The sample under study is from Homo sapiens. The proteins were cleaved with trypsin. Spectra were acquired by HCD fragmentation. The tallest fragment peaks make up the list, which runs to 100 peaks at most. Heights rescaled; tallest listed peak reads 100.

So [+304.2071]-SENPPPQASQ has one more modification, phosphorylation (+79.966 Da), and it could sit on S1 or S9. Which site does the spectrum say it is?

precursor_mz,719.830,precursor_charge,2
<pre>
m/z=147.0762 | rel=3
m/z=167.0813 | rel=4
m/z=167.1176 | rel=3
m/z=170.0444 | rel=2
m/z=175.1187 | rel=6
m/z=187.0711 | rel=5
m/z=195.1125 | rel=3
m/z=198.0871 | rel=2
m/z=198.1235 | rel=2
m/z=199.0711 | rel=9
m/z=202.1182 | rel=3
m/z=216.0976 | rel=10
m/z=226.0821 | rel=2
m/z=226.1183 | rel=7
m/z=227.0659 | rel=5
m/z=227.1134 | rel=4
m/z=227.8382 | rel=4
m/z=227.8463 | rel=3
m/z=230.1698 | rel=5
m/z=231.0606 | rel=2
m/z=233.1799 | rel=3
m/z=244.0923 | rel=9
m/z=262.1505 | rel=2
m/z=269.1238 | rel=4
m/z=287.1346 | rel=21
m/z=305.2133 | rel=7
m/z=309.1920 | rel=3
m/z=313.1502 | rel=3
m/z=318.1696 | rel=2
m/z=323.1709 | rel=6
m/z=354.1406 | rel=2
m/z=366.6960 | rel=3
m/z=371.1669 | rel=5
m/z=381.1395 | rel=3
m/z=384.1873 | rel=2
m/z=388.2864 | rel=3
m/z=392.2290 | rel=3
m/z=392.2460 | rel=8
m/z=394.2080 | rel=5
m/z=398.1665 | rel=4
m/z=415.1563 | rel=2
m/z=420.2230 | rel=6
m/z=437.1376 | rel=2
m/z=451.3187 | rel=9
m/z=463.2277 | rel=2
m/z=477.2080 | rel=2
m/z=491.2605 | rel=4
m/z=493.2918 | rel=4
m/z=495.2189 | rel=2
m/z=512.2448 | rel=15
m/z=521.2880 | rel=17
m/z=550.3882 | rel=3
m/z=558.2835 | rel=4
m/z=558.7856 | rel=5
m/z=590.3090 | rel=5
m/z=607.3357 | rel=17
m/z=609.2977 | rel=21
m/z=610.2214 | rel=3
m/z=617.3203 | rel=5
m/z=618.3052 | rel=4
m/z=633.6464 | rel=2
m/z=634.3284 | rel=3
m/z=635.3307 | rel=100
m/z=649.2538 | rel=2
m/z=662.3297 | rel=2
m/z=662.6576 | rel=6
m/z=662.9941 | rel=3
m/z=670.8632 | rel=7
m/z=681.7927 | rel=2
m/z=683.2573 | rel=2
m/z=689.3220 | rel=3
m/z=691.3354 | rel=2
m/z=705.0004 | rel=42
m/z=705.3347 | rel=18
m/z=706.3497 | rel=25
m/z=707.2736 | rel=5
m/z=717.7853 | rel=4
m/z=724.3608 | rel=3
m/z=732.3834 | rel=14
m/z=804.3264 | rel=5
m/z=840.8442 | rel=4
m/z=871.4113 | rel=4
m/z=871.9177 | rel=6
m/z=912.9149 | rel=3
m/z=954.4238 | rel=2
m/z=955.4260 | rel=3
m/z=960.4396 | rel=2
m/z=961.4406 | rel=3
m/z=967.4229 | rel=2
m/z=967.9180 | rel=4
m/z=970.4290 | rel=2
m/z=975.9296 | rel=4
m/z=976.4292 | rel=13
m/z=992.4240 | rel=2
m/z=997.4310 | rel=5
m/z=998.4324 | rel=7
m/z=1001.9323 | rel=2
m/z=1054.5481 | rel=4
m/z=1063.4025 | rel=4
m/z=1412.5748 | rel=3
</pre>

Result: site S9, [+304.2071]-SENPPPQAS[+79.9663]Q. It is S9, and not S1, that fits b(2) at 521.2880, b(3) at 635.3307 and b(4) at 732.3834.

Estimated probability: 99%
Fragment ions: y(1) (147.08), y(5) (610.22), y(6) (707.27), y(7) (804.33), b(1) (392.25), b(2) (521.29), b(3) (635.33), b(4) (732.38), b(7) (1054.55), y(2)-H3PO4 (216.10), y(3)-H3PO4 (287.13), y(5)-H3PO4 (512.24), y(6)-H3PO4 (609.30), y(7)-H3PO4 (706.35), b(3)-H2O (617.32), b(3)-NH3 (618.31), a(2) (493.29), a(3) (607.34), internal PP-CO (167.12), internal PP (195.11), internal PQ-CO (198.12), internal EN-H2O (226.08), internal PQ (226.12), internal EN (244.09), internal PPQ (323.17), internal PPQA (394.21), internal PPPQ (420.22), internal PPPQA (491.26), cleaved tag (305.21)